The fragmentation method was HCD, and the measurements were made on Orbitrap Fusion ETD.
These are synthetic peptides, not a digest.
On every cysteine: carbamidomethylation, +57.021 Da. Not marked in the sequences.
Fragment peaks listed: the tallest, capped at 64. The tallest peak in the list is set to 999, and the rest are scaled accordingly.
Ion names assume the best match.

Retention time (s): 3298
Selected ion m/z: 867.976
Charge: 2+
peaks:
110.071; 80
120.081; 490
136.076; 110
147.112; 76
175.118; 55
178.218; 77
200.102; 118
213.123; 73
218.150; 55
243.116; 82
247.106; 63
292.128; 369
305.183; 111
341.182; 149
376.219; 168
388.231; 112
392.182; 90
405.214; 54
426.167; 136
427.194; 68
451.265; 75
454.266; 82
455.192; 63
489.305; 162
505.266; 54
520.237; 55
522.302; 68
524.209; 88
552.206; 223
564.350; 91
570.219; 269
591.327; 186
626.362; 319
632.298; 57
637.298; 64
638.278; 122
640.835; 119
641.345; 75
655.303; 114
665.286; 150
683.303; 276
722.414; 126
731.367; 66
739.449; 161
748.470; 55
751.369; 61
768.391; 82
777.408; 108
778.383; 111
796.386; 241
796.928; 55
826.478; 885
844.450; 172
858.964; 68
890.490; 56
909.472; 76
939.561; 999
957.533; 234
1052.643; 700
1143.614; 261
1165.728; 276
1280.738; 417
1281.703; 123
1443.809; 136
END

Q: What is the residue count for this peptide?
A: Number of residues: 16.

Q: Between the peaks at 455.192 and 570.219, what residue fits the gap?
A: The difference is 115.027, which corresponds to aspartate (D), residue mass 115.027.

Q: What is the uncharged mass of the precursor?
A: 1733.937 Da, which is the difference m/z − 1.00728 multiplied by 2.

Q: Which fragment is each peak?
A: Imm-H at 110.071, Imm-F at 120.081, Imm-Y at 136.076, y1 at 147.112, y2 at 218.150, b3 at 292.128, y3 at 305.183, y4 at 376.219, internal-YDL at 392.182, internal-FYD at 426.167, a4 at 427.194, internal-ISIH at 451.265, b4 at 455.192, y5 at 489.305, internal-YDLL at 505.266, b5-H2O at 552.206, b5 at 570.219, y6 at 626.362, a6 at 655.303, b6-H2O at 665.286, b6 at 683.303, y13 2+ at 722.414, y7 at 739.449, a7 at 768.391, b7-H2O at 778.383, b7 at 796.386, y8 at 826.478, precursor-H2O 2+ at 858.964, b8 at 909.472, y9 at 939.561, y10 at 1052.643, y11 at 1165.728, y13 at 1443.809

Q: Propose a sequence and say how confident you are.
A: SGFYDLLISIHLASAK
Confidence: confident

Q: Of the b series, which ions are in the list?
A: b3, b4, b5, b6, b7 and b8.

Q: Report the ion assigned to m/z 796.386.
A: Identity of m/z 796.386: b7 - the first 7 residues (SGFYDLL), charge 1+.

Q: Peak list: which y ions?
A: y1, y2, y3, y4, y5, y6, y7, y8, y9, y10, y11 and y13.

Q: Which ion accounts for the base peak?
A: You are looking at y9 at m/z 939.561, which corresponds to the last 9 residues (ISIHLASAK), charge 1+.